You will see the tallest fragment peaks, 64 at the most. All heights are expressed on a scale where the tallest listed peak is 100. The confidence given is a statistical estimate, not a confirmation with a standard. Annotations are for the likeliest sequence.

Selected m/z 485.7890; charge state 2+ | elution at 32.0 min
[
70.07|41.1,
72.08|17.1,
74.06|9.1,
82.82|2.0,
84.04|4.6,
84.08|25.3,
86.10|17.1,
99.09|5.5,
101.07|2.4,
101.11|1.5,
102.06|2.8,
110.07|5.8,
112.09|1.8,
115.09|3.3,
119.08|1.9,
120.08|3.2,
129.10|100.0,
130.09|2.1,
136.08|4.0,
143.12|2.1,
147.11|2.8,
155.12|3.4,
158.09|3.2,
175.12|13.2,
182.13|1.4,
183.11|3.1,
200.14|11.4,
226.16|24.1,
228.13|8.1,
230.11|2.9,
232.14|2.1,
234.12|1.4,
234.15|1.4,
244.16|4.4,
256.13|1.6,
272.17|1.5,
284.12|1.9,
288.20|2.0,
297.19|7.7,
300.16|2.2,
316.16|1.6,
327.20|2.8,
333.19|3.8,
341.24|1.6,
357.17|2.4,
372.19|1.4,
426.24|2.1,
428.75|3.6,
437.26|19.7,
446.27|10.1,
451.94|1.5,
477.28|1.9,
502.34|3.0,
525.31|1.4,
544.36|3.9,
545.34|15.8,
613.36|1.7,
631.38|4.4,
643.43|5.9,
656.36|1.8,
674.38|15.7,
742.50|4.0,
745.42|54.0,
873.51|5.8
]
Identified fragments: 70.07 is Imm-P; 72.08 is Imm-V; 74.06 is Imm-T; 84.04 is Imm-E-H2O; 84.08 is Imm-K-NH3; 86.10 is Imm-L/I; 101.11 is Imm-K; 102.06 is Imm-E; 112.09 is Imm-R-NH3; 158.09 is y1-NH3; 175.12 is y1; 200.14 is internal KA; 226.16 is b2; 232.14 is y2; 297.19 is b3; 300.16 is internal AEV; 316.16 is y3-NH3; 333.19 is y3; 426.24 is b4; 428.75 is y8-NH3^2; 437.26 is y8^2; 446.27 is y4; 525.31 is b5; 545.34 is y5; 674.38 is y6; 745.42 is y7; 873.51 is y8
Interpretation: PKAEVLTGR, 99%
PTMs: none
Monoisotopic mass: 969.5607 Da
Precursor error: +2.8 ppm
Source protein: NAD(P)/FAD-dependent oxidoreductase (OGH68_14210, A0ABY6I8F8)
Protein positions: 73-81
Organism: Streptomyces peucetius

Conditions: The specimen is from Streptomyces peucetius subsp. caesius. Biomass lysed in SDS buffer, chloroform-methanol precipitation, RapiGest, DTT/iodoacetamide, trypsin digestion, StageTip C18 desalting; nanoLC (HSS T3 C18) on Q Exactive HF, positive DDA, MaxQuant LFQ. The proteins were cleaved with trypsin. For these measurements the instrument was Q Exactive HF and fragmentation was done by HCD.